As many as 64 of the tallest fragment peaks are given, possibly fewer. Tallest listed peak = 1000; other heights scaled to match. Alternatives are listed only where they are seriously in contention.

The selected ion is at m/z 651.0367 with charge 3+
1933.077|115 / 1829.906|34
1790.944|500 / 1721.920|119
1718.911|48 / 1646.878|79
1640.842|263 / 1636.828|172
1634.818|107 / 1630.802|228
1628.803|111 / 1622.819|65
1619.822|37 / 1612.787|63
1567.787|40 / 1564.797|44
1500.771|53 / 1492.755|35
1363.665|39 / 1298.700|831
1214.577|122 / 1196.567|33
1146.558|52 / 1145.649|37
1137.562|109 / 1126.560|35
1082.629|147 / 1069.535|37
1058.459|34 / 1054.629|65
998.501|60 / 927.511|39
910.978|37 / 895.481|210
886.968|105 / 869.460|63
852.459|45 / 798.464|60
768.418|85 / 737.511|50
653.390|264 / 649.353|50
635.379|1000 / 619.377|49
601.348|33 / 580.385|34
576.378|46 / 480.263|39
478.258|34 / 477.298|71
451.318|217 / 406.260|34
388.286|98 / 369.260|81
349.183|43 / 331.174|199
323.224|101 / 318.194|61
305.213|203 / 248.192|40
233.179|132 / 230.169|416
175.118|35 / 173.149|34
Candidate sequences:
1. (tmtpro)-K(tmtpro)SEETDW(ox)K(tmtpro) (probable)
Mods: a TMTpro tag on the N-terminus, a TMTpro tag on K1, oxidation on W7 and a TMTpro tag on K8
Monoisotopic mass: 1950.0880 Da
Cleavages seen: 6 of 7
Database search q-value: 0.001
Protein: Titin (Ttn, A2ASS6)
Location: 27913-27920
Species: Mus musculus
Neutral mass: 1950.088 Da
Order not fixed by the main ion series: S2-E3
Peak labels: [(451.32, "y1"), (653.39, "y2"), (768.42, "y3"), (869.46, "y4"), (998.50, "y5"), (1214.58, "y7"), (737.51, "b1"), (369.26, "b1(2+)"), (477.30, "b3(2+)"), (1082.63, "b4"), (1298.70, "b6"), (1500.77, "b7"), (635.38, "y2-H2O"), (1196.57, "y7-H2O"), (1054.63, "a4"), (305.21, "tag ion")]

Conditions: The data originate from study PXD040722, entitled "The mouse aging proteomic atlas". The sample was sourced from Mus musculus. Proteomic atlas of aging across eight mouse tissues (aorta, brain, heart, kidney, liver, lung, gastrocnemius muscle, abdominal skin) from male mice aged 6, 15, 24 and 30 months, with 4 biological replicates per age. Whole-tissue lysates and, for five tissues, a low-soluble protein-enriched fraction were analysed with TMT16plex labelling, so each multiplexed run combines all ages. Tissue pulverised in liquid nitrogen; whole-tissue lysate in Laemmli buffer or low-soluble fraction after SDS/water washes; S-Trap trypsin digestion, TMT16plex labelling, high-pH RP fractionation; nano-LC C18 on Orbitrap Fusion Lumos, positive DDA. Experimental condition: strain: C57BL/6J; genotype: wild type; mixed in run: ages 6, 15, 24 and 30 months. Digested with trypsin. Instrument for these spectra: Orbitrap Fusion Lumos.